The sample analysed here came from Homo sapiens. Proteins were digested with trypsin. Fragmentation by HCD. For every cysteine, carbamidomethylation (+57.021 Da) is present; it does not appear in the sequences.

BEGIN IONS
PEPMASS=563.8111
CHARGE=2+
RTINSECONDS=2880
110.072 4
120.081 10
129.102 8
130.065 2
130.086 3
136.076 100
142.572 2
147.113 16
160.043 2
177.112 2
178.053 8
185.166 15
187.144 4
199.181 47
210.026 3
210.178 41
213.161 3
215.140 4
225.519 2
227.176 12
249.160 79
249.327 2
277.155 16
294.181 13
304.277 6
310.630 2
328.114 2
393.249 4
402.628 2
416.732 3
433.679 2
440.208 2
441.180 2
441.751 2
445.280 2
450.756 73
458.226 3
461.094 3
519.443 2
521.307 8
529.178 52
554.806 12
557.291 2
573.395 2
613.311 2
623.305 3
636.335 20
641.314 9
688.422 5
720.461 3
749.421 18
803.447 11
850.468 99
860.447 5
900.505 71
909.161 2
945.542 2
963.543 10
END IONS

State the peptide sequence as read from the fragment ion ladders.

A precursor at m/z 563.8111 with charge 2+ means a neutral mass of 1125.608 Da.

The y series goes from the C-terminus, and its starting value is water plus a proton (19.018):
y1 147.113: +128.095 = K
y2 294.181: +147.068 = F
y3 393.249: +99.068 = V
y4 521.307: +128.058 = Q
y5 636.335: +115.028 = D
y6 749.421: +113.086 = L/I
y7 850.468: +101.047 = T
y8 963.543: +113.075 = L/I
Between the last y ion and the whole peptide (MH+): 163.07 = Y

YLTLDQVFK is the matched peptide, and its calculated mass is 1125.607 Da. Note that the steps do not separate L from I.

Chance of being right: 99%
Peak identities: 120.081 = imm F, 129.102 = y1-H2O, 130.086 = y1-NH3, 136.076 = imm Y, 147.113 = y1, 187.144 = LT-CO internal, 215.140 = LT internal, 249.160 = a2, 277.155 = b2, 294.181 = y2, 393.249 = y3, 416.732 = y7-H2O(2+), 458.226 = TLDQ internal, 521.307 = y4, 554.806 = precursor-H2O(2+), 636.335 = y5, 749.421 = y6, 850.468 = y7, 945.542 = y8-H2O, 963.543 = y8